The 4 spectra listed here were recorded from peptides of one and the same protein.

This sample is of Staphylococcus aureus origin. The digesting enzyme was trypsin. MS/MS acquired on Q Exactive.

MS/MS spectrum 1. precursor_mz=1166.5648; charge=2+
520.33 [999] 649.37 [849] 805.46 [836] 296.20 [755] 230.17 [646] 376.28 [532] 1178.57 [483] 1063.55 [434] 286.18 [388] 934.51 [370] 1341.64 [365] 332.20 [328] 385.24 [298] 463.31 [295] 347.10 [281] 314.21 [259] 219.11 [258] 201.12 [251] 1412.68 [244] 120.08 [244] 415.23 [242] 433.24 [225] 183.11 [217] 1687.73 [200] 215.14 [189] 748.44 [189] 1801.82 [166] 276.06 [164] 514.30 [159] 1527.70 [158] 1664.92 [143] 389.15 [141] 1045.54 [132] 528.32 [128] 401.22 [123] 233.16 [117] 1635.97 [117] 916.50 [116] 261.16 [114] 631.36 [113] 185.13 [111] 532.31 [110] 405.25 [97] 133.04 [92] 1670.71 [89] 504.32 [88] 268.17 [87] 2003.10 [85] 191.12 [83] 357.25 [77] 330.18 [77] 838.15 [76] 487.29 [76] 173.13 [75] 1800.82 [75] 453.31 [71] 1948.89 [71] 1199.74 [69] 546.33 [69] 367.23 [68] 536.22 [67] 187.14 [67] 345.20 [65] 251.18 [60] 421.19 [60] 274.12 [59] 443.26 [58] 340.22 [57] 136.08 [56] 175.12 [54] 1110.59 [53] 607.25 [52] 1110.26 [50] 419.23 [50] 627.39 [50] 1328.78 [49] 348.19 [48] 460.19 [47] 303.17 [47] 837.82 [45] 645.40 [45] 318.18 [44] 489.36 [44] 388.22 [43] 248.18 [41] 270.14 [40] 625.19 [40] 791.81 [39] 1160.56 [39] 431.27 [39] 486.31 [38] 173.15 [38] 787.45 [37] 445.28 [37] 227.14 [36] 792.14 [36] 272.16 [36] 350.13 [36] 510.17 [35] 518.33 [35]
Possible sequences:
1) VTLAFLC[+57.0215]DAYDEEGVEGSK[+229.1629]	firm, 99%
Assigned peaks: y3 = 520.33 | y4 = 649.37 | y6 = 805.46 | b3-H2O = 296.20 | tag ion = 230.17 | y1 = 376.28 | y9 = 1178.57 | y8 = 1063.55 | TLA internal = 286.18 | y7 = 934.51 | y10 = 1341.64 | LAF internal = 332.20 | b4 = 385.24 | y2 = 463.31 | C[+57.0215]DA internal = 347.10 | b3 = 314.21 | AF internal = 219.11 | b2 = 201.12 | y11 = 1412.68 | imm. F = 120.08 | TLAF internal = 433.24 | b2-H2O = 183.11 | y13 = 1687.73 | TL internal = 215.14 | y5 = 748.44 | C[+57.0215]D internal = 276.06 | b5-H2O = 514.30 | y12 = 1527.70 | LC[+57.0215]D internal = 389.15 | y8-H2O = 1045.54 | FL-CO internal = 233.16 | y7-H2O = 916.50 | FL internal = 261.16 | y4-H2O = 631.36 | LA internal = 185.13 | b5 = 532.31 | imm. C(cam) = 133.04 | y13-NH3 = 1670.71 | a5 = 504.32 | TLA-H2O internal = 268.17 | AF-CO internal = 191.12 | a4 = 357.25 | a2 = 173.13 | y14 = 1800.82 | b4-H2O = 367.23 | FLC[+57.0215]D internal = 536.22 | TL-CO internal = 187.14 | FLC[+57.0215] internal = 421.19 | LC[+57.0215] internal = 274.12 | imm. Y = 136.08 | b6-H2O = 627.39 | LC[+57.0215]DA internal = 460.19 | b6 = 645.40 | y9-H2O = 1160.56 | y6-H2O = 787.45 | LAFL internal = 445.28 | DAY internal = 350.13 | C[+57.0215]DAY internal = 510.17

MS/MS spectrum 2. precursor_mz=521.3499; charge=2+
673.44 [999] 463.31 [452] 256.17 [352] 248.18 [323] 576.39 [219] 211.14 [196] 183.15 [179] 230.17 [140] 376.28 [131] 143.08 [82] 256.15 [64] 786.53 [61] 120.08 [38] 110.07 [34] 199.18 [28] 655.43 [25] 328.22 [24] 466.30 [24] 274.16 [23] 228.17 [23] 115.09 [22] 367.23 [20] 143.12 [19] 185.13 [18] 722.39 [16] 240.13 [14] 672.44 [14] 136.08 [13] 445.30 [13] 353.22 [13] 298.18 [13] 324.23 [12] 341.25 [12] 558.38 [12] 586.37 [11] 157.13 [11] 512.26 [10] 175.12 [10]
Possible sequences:
1) AAILPLSK[+229.1629]	good, 90%
Assigned peaks: y4 = 673.44 | y2 = 463.31 | b3 = 256.17 | y3 = 576.39 | LP internal = 211.14 | LP-CO internal = 183.15 | tag ion = 230.17 | y1 = 376.28 | b2 = 143.08 | y5 = 786.53 | y4-H2O = 655.43 | y4-H2O(2+) = 328.22 | b5 = 466.30 | a3 = 228.17 | a2 = 115.09 | AI internal = 185.13 | y2-H2O = 445.30 | PLS internal = 298.18 | ILP internal = 324.23 | y3-H2O = 558.38 | AI-CO internal = 157.13

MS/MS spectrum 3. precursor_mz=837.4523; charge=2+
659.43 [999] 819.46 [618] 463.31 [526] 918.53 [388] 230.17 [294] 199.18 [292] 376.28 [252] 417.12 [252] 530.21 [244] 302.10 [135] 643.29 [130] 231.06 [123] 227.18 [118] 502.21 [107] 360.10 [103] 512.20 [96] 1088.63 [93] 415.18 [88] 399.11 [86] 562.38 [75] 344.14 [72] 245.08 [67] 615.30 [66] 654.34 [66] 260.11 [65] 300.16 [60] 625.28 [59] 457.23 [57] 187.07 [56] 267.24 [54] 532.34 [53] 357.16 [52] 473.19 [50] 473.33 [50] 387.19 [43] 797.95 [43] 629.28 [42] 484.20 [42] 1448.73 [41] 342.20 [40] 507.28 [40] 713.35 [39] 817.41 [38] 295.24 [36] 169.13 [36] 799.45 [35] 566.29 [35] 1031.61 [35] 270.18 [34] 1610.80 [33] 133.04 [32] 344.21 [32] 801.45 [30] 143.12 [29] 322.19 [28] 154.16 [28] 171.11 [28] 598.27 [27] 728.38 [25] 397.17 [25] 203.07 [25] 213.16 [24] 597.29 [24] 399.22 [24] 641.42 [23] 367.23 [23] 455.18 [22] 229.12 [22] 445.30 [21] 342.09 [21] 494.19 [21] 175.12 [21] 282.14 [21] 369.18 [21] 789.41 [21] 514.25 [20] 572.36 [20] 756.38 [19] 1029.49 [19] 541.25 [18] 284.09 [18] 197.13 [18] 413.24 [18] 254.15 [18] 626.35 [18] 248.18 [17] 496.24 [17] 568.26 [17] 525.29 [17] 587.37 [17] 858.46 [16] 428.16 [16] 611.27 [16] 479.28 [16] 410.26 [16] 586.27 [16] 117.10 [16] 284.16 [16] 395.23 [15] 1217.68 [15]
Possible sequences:
1) IIDDEGIVC[+57.0215]PVSK[+229.1629]	firm, 99%
Assigned peaks: y4 = 659.43 | y5 = 819.46 | y2 = 463.31 | y6 = 918.53 | tag ion = 230.17 | a2 = 199.18 | y1 = 376.28 | DDEG internal = 417.12 | DEG internal = 302.10 | b6 = 643.29 | DD internal = 231.06 | b2 = 227.18 | DDE internal = 360.10 | y8 = 1088.63 | DEGI internal = 415.18 | y3 = 562.38 | IDD internal = 344.14 | DE internal = 245.08 | a6 = 615.30 | VC[+57.0215] internal = 260.11 | EGI internal = 300.16 | b6-H2O = 625.28 | b4 = 457.23 | EG internal = 187.07 | VC[+57.0215]P internal = 357.16 | IDDE internal = 473.19 | b3 = 342.20 | PV-CO internal = 169.13 | y7 = 1031.61 | GIV internal = 270.18 | imm. C(cam) = 133.04 | y5-H2O = 801.45 | GI-CO internal = 143.12 | GI internal = 171.11 | a7 = 728.38 | DD-CO internal = 203.07 | IV internal = 213.16 | EGIV internal = 399.22 | y4-H2O = 641.42 | ID internal = 229.12 | y2-H2O = 445.30 | DDE-H2O internal = 342.09 | EGI-H2O internal = 282.14 | b7 = 756.38 | DEG-H2O internal = 284.09 | PV internal = 197.13 | b5-H2O = 568.26 | b5 = 586.27 | PVS internal = 284.16 | y9 = 1217.68

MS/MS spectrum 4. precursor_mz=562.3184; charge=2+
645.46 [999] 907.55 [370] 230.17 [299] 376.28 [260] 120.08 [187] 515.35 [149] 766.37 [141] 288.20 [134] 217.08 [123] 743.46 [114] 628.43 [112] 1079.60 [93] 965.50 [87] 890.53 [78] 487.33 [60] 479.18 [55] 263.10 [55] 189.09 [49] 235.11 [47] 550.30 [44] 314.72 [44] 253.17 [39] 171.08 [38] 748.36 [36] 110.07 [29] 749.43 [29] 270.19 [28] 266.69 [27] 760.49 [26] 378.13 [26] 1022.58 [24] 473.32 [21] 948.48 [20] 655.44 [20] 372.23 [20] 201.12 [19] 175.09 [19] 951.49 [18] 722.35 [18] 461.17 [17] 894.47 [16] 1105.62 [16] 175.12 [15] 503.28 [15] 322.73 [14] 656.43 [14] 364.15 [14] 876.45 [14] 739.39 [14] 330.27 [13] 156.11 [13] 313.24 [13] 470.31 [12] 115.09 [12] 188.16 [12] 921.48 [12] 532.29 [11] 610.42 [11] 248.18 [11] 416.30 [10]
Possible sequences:
1) TDFDLRK[+229.1629]	good, 95%
Assigned peaks: y3 = 645.46 | y5 = 907.55 | tag ion = 230.17 | y1 = 376.28 | imm. F = 120.08 | y2-NH3 = 515.35 | b2 = 217.08 | y4-NH3 = 743.46 | y3-NH3 = 628.43 | y5-NH3 = 890.53 | b4 = 479.18 | DF internal = 263.10 | a2 = 189.09 | DF-CO internal = 235.11 | b6 = 748.36 | LR internal = 270.19 | y4 = 760.49 | DFD internal = 378.13 | y6 = 1022.58 | y4-NH3(2+) = 372.23 | b4-H2O = 461.17 | y6-NH3(2+) = 503.28 | b3 = 364.15 | FDLR internal = 532.29

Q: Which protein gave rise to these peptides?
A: Glycine--tRNA ligase (glyQS, P67034).

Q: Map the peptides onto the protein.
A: IIDDEGIVCPVSK (129-141), TDFDLRK (298-304), VTLAFLCDAYDEEGVEGSK (338-356), AAILPLSK (373-380).

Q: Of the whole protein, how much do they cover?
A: 47 out of 463 residues (10%).